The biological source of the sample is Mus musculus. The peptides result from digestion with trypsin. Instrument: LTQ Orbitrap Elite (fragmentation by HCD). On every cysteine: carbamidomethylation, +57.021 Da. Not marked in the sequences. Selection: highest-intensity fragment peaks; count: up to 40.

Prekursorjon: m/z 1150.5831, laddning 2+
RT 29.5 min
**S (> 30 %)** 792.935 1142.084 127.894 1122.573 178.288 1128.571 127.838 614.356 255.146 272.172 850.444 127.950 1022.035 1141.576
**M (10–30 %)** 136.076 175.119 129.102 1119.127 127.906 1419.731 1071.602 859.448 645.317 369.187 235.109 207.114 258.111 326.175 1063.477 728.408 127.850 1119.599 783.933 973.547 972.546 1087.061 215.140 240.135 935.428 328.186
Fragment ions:
175.119,y1
215.140,int LT
255.146,y2-NH3
258.111,b3
272.172,y2
369.187,y3-NH3
614.356,y10^2
645.317,y5
728.408,y12^2
783.933,y13-H2O^2
792.935,y13^2
850.444,y14^2
859.448,y7
972.546,y8
973.547,y8 iso1
1022.035,y17^2
1071.602,y9
1141.576,parent-H2O^2
1142.084,parent-NH3^2
Call: AGELTEDEVERVITIMQNPR (near certain, 99%)
Formula: C96H162N28O35S; Precursor error: +1.7 ppm; Explained intensity: 50%; Bond coverage: 11 of 19; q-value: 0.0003; Neutral mass: 2299.152 Da; Order not shown by the fragments: A1-E3, L4-E6, V9-E10, T14-I15, M16-N18